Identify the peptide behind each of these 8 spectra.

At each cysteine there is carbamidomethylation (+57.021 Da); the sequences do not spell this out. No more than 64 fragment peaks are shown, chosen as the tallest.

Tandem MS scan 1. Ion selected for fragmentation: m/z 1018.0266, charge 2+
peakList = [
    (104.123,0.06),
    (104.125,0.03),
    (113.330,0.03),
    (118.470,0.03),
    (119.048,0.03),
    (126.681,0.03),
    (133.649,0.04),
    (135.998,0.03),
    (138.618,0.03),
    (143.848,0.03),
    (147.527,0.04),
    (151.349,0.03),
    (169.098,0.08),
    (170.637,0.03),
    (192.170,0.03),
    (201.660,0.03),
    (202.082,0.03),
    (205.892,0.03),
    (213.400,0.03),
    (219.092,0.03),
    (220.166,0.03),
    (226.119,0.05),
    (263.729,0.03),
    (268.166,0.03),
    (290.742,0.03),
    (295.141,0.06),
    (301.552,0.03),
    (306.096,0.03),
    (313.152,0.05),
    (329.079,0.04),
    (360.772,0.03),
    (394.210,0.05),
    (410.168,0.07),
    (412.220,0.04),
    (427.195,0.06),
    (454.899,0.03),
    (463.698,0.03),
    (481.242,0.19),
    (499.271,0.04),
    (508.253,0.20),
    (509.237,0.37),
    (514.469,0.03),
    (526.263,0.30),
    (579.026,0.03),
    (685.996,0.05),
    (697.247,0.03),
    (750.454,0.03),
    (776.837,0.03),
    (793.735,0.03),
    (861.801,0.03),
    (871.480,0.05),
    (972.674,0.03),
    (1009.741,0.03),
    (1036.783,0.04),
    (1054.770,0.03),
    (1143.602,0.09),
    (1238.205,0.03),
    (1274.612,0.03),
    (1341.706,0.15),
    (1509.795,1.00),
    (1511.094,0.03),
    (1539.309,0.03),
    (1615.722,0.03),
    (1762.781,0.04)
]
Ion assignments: y11 1143.602; y13 +PT 1341.706; y15 +PA 1509.795; b2 +NS 202.082; b5 +GPA 427.195; b6 +V 526.263; b5-17 410.168; b6-18 508.253; b6-17 509.237; PA internal 169.098; GPA internal 226.119; PAV internal 268.166; SGPA internal 313.152
Call: NSGPAVPAPTPEGVQAVNTTK
How sure: strong
PTMs: none; Calculated mass: 2034.0382 Da

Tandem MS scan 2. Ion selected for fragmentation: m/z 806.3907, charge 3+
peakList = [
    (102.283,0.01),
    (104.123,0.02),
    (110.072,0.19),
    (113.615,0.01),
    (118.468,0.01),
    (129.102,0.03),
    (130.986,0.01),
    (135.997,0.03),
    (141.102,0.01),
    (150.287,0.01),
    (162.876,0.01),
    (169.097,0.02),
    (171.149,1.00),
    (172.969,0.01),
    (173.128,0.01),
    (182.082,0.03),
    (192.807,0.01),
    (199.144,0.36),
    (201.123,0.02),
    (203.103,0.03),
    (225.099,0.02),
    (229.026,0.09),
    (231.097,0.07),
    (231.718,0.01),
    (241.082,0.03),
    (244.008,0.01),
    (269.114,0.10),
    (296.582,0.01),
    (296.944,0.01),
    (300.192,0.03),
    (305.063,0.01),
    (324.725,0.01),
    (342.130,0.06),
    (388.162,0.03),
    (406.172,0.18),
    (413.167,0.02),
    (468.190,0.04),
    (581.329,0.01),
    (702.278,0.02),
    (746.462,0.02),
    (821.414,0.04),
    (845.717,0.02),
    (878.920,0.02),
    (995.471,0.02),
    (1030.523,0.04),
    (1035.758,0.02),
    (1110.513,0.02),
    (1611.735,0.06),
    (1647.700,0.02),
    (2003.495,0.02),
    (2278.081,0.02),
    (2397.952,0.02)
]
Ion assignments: y1 +Y 182.082; y2 +S 269.114; y3 +H 406.172; y7 821.414; b2 +VV 199.144; b3 +T 300.192; y3-18 388.162; a2 171.149; VT-28 internal 173.128; VT internal 201.123; TE-28 internal 203.103; HS internal 225.099; TE internal 231.097; H immonium 110.072
Call: VVTESQKEQHSDLDKSSIHSY
How sure: strong
PTMs: none; Calculated mass: 2416.1506 Da

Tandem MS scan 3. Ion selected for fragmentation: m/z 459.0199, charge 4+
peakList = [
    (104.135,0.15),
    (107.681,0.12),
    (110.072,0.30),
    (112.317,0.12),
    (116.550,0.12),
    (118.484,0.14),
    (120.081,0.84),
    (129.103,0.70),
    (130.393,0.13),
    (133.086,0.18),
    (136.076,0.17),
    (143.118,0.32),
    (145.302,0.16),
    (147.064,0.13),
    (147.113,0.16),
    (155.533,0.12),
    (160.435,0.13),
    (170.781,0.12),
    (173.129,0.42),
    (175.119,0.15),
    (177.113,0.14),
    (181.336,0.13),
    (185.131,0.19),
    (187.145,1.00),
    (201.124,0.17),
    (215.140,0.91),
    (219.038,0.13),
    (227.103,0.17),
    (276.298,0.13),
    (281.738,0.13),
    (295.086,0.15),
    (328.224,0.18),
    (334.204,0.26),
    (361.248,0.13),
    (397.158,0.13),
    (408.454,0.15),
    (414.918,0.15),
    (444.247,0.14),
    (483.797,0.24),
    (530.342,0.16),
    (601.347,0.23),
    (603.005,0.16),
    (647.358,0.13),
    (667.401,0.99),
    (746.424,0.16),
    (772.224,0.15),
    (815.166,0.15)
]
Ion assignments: y1 +K 147.113; y4 +NLR 530.342; y5 +H 667.401; y5^2 334.204; y8^2 +SLV 483.797; b2 +TL 215.140; b3 +I 328.224; y1-18 129.103; a2 187.145; H immonium 110.072
Call: TLIAPEELSLVHNLRK
How sure: strong
PTMs: none; Calculated mass: 1832.0520 Da

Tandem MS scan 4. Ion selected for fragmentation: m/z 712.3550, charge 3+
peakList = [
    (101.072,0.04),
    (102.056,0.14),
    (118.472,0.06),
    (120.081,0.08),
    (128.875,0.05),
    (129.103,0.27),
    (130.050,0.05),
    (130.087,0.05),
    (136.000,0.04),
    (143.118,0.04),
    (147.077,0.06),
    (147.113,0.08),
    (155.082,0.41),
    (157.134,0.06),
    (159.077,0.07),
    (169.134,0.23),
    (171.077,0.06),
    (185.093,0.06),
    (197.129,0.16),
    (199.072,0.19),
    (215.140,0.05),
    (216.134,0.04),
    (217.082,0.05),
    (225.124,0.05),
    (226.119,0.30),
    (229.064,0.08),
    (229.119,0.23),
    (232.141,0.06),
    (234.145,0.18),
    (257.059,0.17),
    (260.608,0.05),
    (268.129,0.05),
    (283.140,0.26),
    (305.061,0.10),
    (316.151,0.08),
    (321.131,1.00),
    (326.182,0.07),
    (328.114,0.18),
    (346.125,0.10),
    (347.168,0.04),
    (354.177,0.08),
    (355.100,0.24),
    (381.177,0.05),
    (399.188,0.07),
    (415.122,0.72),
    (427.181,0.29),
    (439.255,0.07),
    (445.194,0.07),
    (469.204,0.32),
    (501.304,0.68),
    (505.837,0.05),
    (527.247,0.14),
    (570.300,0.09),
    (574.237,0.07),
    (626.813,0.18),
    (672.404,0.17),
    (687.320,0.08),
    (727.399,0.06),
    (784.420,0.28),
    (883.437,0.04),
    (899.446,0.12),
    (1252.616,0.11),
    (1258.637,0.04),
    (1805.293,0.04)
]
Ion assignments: y1 +K 147.113; y2 +S 234.145; y5 +PGL 501.304; y7 +PE 727.399; y8 +G 784.420; y9 +D 899.446; y14 1252.616; y14^2 626.813; b2 +ES 217.082; b3 +E 346.125; b4 +V 445.194; b5 +E 574.237; b6 +L 687.320; b8 +PV 883.437; y1-18 129.103; y1-17 130.087; y2-18 216.134; b2-18 199.072; b3-18 328.114; b4-18 427.181; a1 102.056; PGA internal 226.119; PGAG internal 283.140; SEV internal 316.151; PGAGA internal 354.177; GPEP internal 381.177; VELP internal 439.255; PGAGAD internal 469.204
Call: ESEVELPVPGAGADGPEPGLSK
How sure: very strong
PTMs: none; Calculated mass: 2134.0430 Da

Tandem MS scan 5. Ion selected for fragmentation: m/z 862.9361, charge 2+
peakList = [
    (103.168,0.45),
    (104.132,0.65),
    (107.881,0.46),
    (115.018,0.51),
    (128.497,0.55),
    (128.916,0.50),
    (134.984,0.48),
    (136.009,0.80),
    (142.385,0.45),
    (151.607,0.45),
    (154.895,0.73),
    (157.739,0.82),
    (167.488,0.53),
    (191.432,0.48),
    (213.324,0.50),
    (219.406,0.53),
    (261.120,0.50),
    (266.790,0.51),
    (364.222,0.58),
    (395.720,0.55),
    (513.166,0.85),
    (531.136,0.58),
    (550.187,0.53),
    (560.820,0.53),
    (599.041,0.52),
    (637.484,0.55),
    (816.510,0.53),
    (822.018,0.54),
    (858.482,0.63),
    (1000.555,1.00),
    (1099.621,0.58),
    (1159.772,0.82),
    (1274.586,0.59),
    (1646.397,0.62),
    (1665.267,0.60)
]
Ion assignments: y7 858.482; y9 +AA 1000.555; y10 +V 1099.621; b4 513.166
Call: YSDM(+15.99)IVAAIQAEKNR
How sure: strong
PTMs: oxidation on M4; Calculated mass: 1723.8563 Da

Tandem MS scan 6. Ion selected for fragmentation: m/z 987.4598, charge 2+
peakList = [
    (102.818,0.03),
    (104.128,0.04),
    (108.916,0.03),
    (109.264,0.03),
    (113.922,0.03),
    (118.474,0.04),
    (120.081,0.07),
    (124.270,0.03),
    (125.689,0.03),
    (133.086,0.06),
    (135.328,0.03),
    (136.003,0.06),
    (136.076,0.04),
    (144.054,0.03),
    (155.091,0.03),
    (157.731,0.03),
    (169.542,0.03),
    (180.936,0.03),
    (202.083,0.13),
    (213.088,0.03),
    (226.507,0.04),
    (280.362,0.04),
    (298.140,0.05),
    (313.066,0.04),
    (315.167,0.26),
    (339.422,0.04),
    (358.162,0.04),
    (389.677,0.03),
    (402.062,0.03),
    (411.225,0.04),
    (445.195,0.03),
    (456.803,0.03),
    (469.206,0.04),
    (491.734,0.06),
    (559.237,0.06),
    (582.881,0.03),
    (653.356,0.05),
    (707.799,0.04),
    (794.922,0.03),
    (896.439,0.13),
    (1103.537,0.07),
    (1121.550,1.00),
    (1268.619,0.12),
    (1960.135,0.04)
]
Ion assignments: y3 +TYK 411.225; y5 +LE 653.356; y8 +GAD 896.439; y10 +PQ 1121.550; y11 +F 1268.619; b2 +NS 202.083; b3 +L 315.167; b5 +ED 559.237; y10-18 1103.537; b3-17 298.140; LED internal 358.162; SLED internal 445.195; PQGAD internal 469.206; F immonium 120.081; Y immonium 136.076
Call: NSLEDFFPQGADLETYK
How sure: very strong
PTMs: none; Calculated mass: 1972.9054 Da

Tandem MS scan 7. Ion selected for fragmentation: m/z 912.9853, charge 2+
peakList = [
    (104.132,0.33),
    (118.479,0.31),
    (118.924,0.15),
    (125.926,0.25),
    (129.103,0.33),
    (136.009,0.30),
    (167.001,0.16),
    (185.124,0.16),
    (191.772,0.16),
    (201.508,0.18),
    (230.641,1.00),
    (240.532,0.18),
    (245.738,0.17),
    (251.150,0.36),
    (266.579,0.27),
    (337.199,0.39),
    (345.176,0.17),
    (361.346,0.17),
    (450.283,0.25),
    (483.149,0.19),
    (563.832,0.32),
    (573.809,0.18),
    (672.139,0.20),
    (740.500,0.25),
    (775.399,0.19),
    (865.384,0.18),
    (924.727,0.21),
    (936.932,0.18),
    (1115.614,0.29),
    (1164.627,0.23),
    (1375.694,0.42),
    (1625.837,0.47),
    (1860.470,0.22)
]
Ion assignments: y8 775.399; y11 +IQV 1115.614; y13 +ME 1375.694; y15 +HL 1625.837; b3 +KAH 337.199; b4 +L 450.283; b10 1164.627; y1-18 129.103; b10-18^2 573.809
Call: KAHLMEIQVNGGTVAEK
How sure: strong
PTMs: none; Calculated mass: 1823.9564 Da

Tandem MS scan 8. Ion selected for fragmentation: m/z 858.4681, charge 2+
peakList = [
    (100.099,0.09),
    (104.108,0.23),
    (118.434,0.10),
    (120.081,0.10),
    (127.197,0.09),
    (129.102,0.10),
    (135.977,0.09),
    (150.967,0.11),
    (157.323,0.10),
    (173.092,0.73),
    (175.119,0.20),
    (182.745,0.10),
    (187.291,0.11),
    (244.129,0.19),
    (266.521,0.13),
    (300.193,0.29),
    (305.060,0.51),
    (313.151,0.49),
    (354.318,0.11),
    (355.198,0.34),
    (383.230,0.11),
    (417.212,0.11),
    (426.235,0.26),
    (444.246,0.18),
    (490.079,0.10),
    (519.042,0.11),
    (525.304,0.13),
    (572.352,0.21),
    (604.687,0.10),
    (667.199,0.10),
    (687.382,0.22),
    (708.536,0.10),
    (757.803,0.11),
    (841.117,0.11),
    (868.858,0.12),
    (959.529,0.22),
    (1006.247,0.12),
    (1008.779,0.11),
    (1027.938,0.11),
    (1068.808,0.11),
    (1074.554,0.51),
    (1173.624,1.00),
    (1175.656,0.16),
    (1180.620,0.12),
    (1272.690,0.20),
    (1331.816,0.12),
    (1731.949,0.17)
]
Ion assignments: y1 +R 175.119; y5 572.352; y6 +D 687.382; y9 +SGK 959.529; y10 +D 1074.554; y11 +V 1173.624; y12 +V 1272.690; b2 +TA 173.092; b3 +A 244.129; b5 +SL 444.246; b4-18 313.151; b5-18 426.235; b6-18 525.304; SLV internal 300.193
Call: TAASLVVDSGKDGVQIR
How sure: very strong
PTMs: none; Calculated mass: 1714.9214 Da

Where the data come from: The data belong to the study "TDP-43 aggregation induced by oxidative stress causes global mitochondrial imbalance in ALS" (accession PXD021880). Organism of origin: Mus musculus. Tryptic digests of cells analysed on EASY-nLC 1000 coupled to Q Exactive HF, positive nanoESI, data-dependent top-20 HCD, MS1 120000 resolution, m/z 300-1800; searched with MaxQuant/Andromeda. Protease used: trypsin. Spectra from Q Exactive HF. Charge deconvolution was applied to those fragments whose charge was readable.